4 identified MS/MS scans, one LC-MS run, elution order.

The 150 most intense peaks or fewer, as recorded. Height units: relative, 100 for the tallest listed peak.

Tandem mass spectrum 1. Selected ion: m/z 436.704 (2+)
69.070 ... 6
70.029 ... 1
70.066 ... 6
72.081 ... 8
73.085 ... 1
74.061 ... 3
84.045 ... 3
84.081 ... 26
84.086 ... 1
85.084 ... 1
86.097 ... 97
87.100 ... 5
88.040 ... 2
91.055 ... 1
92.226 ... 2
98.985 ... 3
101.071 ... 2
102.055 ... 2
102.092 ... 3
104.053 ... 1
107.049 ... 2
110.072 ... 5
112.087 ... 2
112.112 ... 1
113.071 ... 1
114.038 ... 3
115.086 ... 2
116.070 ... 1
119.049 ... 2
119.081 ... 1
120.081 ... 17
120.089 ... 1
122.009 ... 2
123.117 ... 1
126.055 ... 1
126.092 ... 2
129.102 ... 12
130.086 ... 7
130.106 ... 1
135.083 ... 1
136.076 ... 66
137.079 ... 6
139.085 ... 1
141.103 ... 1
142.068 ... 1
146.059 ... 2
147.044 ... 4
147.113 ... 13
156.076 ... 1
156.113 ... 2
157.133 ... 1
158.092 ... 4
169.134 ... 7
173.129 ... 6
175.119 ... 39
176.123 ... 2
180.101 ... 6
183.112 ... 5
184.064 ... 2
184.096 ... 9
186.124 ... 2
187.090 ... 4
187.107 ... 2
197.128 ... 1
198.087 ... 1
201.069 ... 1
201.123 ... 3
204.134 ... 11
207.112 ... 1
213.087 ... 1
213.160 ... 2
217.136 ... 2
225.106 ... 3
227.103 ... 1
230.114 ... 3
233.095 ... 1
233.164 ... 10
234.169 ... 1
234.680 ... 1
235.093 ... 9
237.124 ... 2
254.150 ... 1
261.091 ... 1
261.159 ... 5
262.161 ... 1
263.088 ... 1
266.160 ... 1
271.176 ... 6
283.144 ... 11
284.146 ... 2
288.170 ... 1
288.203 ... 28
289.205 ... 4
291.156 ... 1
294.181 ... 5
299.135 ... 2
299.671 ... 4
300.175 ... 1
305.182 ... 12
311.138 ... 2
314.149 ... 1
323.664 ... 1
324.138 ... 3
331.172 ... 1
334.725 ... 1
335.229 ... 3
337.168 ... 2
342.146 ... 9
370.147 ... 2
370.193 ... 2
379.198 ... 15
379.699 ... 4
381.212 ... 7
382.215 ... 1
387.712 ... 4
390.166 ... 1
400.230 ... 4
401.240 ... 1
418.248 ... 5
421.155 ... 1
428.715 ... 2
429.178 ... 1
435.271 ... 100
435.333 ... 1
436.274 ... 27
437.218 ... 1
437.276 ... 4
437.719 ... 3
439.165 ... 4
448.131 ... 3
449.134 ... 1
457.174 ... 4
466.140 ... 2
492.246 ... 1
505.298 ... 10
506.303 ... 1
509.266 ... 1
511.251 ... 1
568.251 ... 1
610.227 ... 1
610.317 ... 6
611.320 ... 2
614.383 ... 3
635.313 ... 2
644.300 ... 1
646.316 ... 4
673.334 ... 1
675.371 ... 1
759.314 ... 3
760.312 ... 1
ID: IC[+45.9877]TQSFK
Estimated probability: 90%
Precursor neutral mass: 871.393 Da
Ions assigned: 74.061 Imm-T, 84.045 Imm-Q-NH3, 84.081 Imm-K-NH3, 85.084 Imm-K-NH3 iso1, 86.097 Imm-L/I, 87.100 Imm-L/I iso1, 101.071 Imm-Q, 120.081 Imm-F, 129.102 y1-H2O, 130.086 y1-NH3, 130.106 y1-H2O iso1, 147.113 y1, 235.093 a2, 263.088 b2, 294.181 y2, 381.212 y3, 382.215 y3 iso1, 466.140 internal C[+45.9877]TQS, 492.246 y4-NH3, 509.266 y4, 610.317 y5, 611.320 y5 iso1, 759.314 y6, 760.312 y6 iso1

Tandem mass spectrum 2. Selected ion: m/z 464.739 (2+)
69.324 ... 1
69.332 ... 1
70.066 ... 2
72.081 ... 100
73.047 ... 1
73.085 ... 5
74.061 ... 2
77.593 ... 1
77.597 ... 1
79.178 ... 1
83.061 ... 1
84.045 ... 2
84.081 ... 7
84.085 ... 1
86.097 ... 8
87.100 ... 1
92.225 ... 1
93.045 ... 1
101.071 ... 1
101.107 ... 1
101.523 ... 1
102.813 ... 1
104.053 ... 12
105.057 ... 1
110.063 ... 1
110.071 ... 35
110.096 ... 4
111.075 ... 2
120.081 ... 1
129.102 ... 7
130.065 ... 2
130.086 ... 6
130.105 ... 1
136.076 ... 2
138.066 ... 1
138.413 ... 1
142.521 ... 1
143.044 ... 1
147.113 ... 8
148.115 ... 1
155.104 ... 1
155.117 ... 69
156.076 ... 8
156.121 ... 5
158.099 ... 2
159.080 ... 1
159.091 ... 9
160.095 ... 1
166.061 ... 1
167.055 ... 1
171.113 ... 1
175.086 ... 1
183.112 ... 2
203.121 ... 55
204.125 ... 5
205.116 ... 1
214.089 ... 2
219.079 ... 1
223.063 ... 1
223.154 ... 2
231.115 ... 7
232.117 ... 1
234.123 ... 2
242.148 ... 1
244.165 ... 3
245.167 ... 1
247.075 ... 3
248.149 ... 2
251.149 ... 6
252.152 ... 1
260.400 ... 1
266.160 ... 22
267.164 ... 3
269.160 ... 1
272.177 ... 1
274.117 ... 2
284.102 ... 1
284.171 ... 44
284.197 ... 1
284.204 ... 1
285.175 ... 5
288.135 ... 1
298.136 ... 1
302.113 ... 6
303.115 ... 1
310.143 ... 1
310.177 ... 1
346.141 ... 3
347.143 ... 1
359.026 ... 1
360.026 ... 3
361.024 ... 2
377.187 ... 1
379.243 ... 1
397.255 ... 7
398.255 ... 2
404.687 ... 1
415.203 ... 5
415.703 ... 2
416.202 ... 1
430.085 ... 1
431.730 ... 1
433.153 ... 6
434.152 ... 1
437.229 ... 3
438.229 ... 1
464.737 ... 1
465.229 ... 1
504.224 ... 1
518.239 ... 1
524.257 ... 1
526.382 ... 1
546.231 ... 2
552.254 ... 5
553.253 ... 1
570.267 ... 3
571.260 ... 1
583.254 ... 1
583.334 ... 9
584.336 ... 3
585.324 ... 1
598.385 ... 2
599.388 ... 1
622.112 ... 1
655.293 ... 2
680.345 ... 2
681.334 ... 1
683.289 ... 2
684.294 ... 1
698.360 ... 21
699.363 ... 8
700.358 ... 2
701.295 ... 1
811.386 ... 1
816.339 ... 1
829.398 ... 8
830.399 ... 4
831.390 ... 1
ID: VMDWIHK
Estimated probability: 99%
Mods: none
Bond coverage: 6 of 6
Precursor neutral mass: 927.463 Da
Ions assigned: 72.081 Imm-V, 73.085 Imm-V iso1, 84.081 Imm-K-NH3, 86.097 Imm-L/I, 87.100 Imm-L/I iso1, 101.107 Imm-K, 104.053 Imm-M, 105.057 Imm-M iso1, 110.071 Imm-H, 111.075 Imm-H iso1, 129.102 y1-H2O, 130.086 y1-NH3, 130.105 y1-H2O iso1, 147.113 y1, 148.115 y1 iso1, 159.091 Imm-W, 160.095 Imm-W iso1, 203.121 a2, 204.125 a2 iso1, 219.079 internal MD-CO, 223.154 internal IH-CO, 231.115 b2, 232.117 b2 iso1, 247.075 internal MD, 251.149 internal IH, 252.152 internal IH iso1, 266.160 y2-H2O, 267.164 y2-H2O iso1, 274.117 internal DW-CO, 284.171 y2, 285.175 y2 iso1, 302.113 internal DW, 303.115 internal DW iso1, 346.141 b3, 347.143 b3 iso1, 379.243 y3-H2O, 397.255 y3, 398.255 y3 iso1, 415.203 y6++, 415.703 y6++ iso1, 416.202 y6++ iso2, 433.153 internal MDW, 437.229 internal WIH, 438.229 internal WIH iso1, 464.737 p++, 552.254 internal DWIH, 553.253 internal DWIH iso1, 583.334 y4, 584.336 y4 iso1, 680.345 y5-H2O, 681.334 y5-NH3, 698.360 y5, 699.363 y5 iso1, 811.386 y6-H2O, 829.398 y6, 830.399 y6 iso1

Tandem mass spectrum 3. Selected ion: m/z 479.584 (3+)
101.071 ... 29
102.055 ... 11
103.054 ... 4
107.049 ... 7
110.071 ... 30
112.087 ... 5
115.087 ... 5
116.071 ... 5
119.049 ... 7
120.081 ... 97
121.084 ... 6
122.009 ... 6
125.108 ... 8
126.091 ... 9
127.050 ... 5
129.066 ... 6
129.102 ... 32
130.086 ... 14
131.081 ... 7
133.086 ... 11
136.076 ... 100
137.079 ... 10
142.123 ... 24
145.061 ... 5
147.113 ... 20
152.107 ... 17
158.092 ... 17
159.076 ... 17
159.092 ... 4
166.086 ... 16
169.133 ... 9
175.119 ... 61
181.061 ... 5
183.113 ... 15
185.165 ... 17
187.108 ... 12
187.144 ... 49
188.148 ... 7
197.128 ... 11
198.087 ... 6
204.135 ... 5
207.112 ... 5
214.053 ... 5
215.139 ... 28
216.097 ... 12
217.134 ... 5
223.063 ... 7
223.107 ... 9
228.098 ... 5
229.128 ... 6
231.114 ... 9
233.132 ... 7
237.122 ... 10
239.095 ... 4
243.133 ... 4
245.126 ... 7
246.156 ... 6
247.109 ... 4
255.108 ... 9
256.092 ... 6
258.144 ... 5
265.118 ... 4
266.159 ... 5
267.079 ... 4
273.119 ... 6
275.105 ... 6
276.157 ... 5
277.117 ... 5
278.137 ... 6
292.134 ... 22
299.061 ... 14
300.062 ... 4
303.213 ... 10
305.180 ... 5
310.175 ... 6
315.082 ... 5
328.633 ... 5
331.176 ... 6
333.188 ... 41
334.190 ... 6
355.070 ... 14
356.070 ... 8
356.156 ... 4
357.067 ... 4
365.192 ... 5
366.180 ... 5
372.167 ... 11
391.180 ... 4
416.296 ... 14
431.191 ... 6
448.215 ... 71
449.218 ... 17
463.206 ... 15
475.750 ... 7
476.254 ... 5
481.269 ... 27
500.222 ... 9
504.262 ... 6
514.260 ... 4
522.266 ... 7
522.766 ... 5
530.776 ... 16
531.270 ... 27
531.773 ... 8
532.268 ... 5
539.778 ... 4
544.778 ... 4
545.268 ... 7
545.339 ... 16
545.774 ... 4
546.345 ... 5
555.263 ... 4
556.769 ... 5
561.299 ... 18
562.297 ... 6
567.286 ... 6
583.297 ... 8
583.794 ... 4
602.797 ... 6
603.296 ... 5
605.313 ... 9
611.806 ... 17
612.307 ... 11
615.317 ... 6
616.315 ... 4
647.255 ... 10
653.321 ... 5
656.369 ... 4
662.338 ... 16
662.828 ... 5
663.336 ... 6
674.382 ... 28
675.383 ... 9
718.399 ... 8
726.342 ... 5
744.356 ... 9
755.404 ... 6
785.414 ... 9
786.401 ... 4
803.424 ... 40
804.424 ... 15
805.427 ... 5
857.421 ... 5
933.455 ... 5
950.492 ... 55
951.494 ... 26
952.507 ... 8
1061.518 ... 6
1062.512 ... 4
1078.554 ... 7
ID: LTGSQFEEELKR
Estimated probability: 99%
Mods: none
Bond coverage: 10 of 11
Precursor neutral mass: 1435.730 Da
Ions assigned: 101.071 Imm-Q, 102.055 Imm-E, 112.087 Imm-R-NH3, 120.081 Imm-F, 121.084 Imm-F iso1, 158.092 y1-NH3, 175.119 y1, 187.144 a2, 188.148 a2 iso1, 197.128 b2-H2O, 215.139 b2, 255.108 internal GSQ-H2O, 273.119 internal GSQ, 303.213 y2, 416.296 y3, 475.750 y7++, 476.254 y7++ iso1, 530.776 y8-H2O++, 531.270 y8-NH3++, 531.773 y8-NH3++ iso1, 539.778 y8++, 545.339 y4, 546.345 y4 iso1, 583.297 y9++, 583.794 y9++ iso1, 602.797 y10-H2O++, 603.296 y10-H2O++ iso1, 611.806 y10++, 612.307 y10++ iso1, 653.321 y11-H2O++, 656.369 y5-H2O, 674.382 y5, 675.383 y5 iso1, 785.414 y6-H2O, 786.401 y6-NH3, 803.424 y6, 804.424 y6 iso1, 805.427 y6 iso2, 950.492 y7, 951.494 y7 iso1, 1061.518 y8-NH3, 1062.512 y8-NH3 iso1, 1078.554 y8
Likely interfering peptide: LNHKPFSYTYTIDSAR (4+), giving 246.156 y2, 333.188 y3, 365.192 b3, 448.215 y4, 561.299 y5

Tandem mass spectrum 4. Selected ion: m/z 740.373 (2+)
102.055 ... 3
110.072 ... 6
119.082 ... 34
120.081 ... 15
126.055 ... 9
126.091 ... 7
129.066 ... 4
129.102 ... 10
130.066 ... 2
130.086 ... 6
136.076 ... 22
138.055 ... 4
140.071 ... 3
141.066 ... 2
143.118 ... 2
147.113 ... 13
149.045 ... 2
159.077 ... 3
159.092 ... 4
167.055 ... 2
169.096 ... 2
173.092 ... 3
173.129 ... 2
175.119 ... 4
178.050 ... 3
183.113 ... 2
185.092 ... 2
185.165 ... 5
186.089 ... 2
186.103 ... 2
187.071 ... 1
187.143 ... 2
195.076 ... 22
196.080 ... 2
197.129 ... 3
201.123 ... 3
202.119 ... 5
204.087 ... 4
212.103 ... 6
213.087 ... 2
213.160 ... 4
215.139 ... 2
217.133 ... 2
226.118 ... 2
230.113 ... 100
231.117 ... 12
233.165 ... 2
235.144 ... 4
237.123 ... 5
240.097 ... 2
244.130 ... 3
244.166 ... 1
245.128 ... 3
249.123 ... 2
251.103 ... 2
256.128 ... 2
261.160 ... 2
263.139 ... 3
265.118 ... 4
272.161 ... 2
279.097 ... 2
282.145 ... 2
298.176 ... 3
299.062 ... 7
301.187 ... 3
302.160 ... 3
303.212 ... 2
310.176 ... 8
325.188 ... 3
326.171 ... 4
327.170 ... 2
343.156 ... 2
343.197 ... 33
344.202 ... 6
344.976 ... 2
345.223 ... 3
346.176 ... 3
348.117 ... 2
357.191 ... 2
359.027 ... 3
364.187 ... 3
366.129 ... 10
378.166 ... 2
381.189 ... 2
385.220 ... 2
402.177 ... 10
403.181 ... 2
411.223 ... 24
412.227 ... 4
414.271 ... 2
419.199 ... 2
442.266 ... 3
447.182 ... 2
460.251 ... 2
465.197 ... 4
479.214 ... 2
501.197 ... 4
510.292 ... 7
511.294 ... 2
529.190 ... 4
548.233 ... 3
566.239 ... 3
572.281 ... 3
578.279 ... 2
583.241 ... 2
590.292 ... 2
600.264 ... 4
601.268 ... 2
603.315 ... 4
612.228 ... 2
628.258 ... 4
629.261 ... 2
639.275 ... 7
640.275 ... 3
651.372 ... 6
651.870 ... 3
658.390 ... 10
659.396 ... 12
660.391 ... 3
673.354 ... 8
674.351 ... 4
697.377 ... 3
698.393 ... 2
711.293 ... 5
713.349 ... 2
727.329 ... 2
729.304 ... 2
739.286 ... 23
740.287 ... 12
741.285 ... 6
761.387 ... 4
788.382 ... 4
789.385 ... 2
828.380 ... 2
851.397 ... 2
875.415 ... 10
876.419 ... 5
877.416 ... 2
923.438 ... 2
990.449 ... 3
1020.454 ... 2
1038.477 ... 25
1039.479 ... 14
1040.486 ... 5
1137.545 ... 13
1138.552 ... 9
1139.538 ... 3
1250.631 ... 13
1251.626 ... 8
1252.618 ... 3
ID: TQLVYSDYVTYK
Estimated probability: 99%
Mods: none
Bond coverage: 10 of 11
Precursor neutral mass: 1478.731 Da
Ions assigned: 129.102 y1-H2O, 130.086 y1-NH3, 136.076 Imm-Y, 147.113 y1, 173.129 internal VT-CO, 183.113 internal VT-H2O, 185.165 internal LV-CO, 201.123 internal VT, 202.119 a2, 212.103 b2-H2O, 213.087 b2-NH3, 213.160 internal LV, 230.113 b2, 231.117 b2 iso1, 235.144 internal VY-CO, 237.123 internal TY-CO, 251.103 internal YS, 263.139 internal VY, 265.118 internal TY, 279.097 internal DY, 310.176 y2, 325.188 b3-H2O, 326.171 b3-NH3, 343.197 b3, 344.202 b3 iso1, 346.176 internal YVT-H2O, 348.117 internal YSD-H2O, 364.187 internal YVT, 366.129 internal YSD, 378.166 internal DYV, 411.223 y3, 412.227 y3 iso1, 414.271 a4, 442.266 b4, 465.197 internal VYSD, 479.214 internal DYVT, 510.292 y4, 511.294 y4 iso1, 529.190 internal YSDY, 673.354 y5, 674.351 y5 iso1, 788.382 y6, 789.385 y6 iso1, 875.415 y7, 876.419 y7 iso1, 877.416 y7 iso2, 1038.477 y8, 1039.479 y8 iso1, 1040.486 y8 iso2, 1137.545 y9, 1138.552 y9 iso1, 1250.631 y10, 1251.626 y10 iso1, 1252.618 y10 iso2

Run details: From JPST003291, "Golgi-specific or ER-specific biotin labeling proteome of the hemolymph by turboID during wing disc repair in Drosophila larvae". The sample was obtained from Drosophila melanogaster. Conditions of this sample: material: larval hemolymph; genotype: fat body Mgat2-V5-TurboID (Golgi-targeted); treatment: wing disc ablation. Digested with trypsin. Acquisition: HCD on Q Exactive.